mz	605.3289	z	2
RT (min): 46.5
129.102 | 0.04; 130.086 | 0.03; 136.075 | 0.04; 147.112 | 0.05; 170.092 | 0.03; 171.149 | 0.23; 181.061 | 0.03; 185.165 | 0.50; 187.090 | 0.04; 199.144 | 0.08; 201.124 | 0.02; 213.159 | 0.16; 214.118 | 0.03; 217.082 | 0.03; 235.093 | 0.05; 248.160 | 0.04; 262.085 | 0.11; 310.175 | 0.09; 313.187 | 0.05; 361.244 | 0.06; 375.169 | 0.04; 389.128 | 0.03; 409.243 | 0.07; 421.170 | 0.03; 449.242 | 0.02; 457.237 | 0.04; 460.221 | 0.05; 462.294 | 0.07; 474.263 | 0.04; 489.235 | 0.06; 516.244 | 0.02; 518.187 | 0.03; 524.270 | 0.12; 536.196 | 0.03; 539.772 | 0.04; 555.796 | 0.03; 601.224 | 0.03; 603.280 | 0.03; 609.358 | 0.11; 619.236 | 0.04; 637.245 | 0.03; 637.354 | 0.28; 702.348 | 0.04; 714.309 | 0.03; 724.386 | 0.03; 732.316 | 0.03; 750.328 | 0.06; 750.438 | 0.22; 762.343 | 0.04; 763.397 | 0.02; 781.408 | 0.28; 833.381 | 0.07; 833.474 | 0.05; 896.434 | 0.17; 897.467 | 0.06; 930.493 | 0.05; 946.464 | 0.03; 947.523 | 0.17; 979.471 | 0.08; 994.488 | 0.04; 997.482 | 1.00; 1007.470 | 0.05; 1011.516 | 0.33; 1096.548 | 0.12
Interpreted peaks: 147.112: y1 +K, 310.175: y2 +Y, 409.243: y3 +V, 524.270: y4 +D, 637.354: y5 +I, 750.438: y6 +I, 897.467: y7 +M(ox), 449.242: y7 2+, 1011.516: y8 +N, 555.796: y9 2+ +V, 199.144: b2 +VV, 313.187: b3 +N, 460.221: b4 +M(ox), 129.102: y1-H2O, 130.086: y1-NH3, 833.474: y7-CH4SO, 947.523: y8-CH4SO, 994.488: y8-NH3, 171.149: a2, 375.169: int. NM(ox)I, 489.235: int. M(ox)IID, 136.075: imm(Y)
Peptide: VVNM(ox)IIDVYK
Estimated confidence: 0.99
Modifications: oxidation on M4 | Molecular formula: C55H92N12O16S | Monoisotopic mass: 1208.6475 Da | Intensity explained: 36% | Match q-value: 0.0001 | Stretches of unproven order: none

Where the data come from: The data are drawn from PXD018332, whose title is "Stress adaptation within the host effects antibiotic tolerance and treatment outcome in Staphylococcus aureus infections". The sample was obtained from Staphylococcus aureus. Recorded for this sample: extract: insoluble protein fraction, trypsin digest. For digestion, trypsin was used. The measurements were made on Q Exactive.